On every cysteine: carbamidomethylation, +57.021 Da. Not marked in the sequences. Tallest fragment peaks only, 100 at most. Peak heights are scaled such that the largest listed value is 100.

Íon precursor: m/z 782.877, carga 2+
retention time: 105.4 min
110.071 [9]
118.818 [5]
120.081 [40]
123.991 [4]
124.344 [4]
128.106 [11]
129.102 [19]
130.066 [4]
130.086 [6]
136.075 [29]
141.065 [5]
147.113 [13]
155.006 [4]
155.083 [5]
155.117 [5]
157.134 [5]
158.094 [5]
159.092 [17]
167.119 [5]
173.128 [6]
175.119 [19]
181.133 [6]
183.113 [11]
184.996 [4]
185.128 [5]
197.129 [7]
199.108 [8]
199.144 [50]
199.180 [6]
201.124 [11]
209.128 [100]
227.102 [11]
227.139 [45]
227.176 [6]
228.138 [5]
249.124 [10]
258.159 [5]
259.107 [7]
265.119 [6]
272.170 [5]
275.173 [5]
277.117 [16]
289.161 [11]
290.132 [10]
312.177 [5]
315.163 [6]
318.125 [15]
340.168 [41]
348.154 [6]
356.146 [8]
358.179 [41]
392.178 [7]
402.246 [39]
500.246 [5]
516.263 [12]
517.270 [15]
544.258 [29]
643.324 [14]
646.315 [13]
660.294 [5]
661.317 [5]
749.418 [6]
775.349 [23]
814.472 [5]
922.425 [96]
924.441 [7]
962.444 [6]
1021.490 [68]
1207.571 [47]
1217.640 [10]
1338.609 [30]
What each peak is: 175.119 is y1; 289.161 is y3; 402.246 is y4; 517.270 is y5; 646.315 is y6; 775.349 is y7; 922.425 is y8; 1021.490 is y9; 1207.571 is y10; 1338.609 is y11; 227.139 is b2; 358.179 is b3; 544.258 is b4; 643.324 is b5; 158.094 is y1-17; 500.246 is y5-17; 209.128 is b2-18; 340.168 is b3-18; 199.144 is a2; 516.263 is a4; 249.124 is FE-28 internal; 259.107 is FE-18 internal; 277.117 is FE internal; 290.132 is MW-28 internal; 318.125 is MW internal; 120.081 is immonium F; 159.092 is immonium W
Interpretation: [Delta:H(2)C(2)]-VTMWVFEEDIGGR
Certainty: 90%
PTMs: an acetaldehyde adduct on the N-terminus
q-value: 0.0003
Protein: Glycerol-3-phosphate dehydrogenase [NAD(+)], cytoplasmic (Gpd1, P13707)
Order not shown by the fragments: V1-T2

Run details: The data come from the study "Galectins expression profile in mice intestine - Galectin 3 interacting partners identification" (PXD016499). Species of origin: Mus musculus. Peptides were generated by digestion with trypsin. Fragmentation by HCD.